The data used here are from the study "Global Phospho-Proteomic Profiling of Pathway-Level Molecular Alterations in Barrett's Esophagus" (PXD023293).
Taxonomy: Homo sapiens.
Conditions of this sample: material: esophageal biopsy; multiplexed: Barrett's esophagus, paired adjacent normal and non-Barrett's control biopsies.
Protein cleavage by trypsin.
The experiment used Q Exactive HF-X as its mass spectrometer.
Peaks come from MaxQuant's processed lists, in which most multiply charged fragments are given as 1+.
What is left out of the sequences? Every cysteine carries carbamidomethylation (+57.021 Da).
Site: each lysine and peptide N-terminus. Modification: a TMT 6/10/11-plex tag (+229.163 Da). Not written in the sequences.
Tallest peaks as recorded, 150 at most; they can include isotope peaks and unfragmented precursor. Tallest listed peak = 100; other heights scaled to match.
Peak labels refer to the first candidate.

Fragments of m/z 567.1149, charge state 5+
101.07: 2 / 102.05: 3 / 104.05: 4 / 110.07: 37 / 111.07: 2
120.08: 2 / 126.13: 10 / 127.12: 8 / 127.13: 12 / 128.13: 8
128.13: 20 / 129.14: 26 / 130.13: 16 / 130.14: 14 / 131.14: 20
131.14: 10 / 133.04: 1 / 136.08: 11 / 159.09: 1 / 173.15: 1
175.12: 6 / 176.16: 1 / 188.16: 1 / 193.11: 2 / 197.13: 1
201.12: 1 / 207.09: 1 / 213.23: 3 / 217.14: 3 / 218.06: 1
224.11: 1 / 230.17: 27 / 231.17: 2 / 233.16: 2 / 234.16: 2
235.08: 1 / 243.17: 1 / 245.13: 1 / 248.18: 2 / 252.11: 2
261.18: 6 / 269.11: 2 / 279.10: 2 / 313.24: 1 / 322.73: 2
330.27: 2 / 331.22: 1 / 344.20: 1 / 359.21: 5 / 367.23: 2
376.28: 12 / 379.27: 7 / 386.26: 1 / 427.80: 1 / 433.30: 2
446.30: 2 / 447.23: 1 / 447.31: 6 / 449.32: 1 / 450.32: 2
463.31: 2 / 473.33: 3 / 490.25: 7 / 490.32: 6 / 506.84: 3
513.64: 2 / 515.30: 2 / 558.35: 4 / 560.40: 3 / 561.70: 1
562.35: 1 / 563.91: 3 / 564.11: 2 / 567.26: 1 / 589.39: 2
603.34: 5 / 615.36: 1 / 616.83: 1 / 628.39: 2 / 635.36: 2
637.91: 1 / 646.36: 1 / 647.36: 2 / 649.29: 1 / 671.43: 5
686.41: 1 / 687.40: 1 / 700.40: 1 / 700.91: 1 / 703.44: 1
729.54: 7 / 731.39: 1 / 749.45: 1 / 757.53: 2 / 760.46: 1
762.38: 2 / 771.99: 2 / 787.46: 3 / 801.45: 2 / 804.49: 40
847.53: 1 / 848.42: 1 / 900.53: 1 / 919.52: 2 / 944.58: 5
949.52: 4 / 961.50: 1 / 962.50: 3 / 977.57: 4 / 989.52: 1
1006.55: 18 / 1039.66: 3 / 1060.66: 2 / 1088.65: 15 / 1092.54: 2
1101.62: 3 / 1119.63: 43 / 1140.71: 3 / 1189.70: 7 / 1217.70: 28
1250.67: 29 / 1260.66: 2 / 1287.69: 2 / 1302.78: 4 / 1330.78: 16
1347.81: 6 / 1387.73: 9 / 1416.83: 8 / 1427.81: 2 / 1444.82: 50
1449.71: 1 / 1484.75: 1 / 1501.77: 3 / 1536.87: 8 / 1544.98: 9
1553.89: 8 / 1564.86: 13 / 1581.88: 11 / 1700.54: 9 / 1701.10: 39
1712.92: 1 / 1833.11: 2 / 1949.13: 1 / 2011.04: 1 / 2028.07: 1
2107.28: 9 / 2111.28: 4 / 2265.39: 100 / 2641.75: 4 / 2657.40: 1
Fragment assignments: Q immonium (101.07); E immonium (102.05); M immonium (104.05); H immonium (110.07); H immonium M+1 (111.07); reporter (126.13); reporter (127.12); reporter (127.13); reporter (128.13); reporter (128.13); reporter (129.14); reporter (130.13); reporter (130.14); reporter (131.14); reporter (131.14); internal LS (201.12); internal ML-CO (217.14); internal NH-CO (224.11); cleaved tag (230.17); cleaved tag M+1 (231.17); internal ML (245.13); internal NH (252.11); internal HM (269.11); a1 (331.22); b1 (359.21); y1 (376.28); b2 (490.25); b3 (603.34); internal QKE (615.36); y9-H2O 2+ (616.83); y4-NH3 (686.41); y4 (703.44); b4 (731.39); y5-NH3 (787.46); y5 (804.49); y6 (919.52); y7-NH3 (989.52); y7 (1006.55); a5 (1060.66); b5 (1088.65); y8-H2O (1101.62); y8 (1119.63); a6 (1189.70); b6 (1217.70); y9 (1250.67); a7 (1302.78); b7 (1330.78); y10 (1387.73); a8 (1416.83); b8-NH3 (1427.81); b8 (1444.82); y11-NH3 (1484.75); y11 (1501.77); a9 (1553.89); b9-NH3 (1564.86); b9 (1581.88); b10 (1712.92); b13-NH3 (2011.04); b13 (2028.07)
Candidate peptides:
* EMLQKELNHMLSDTGNRK - almost certain
Mods: only the fixed ones
Precursor error: -0.7 ppm
Cleavages seen: 15 of 17
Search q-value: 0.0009
Neutral mass: 2830.538 Da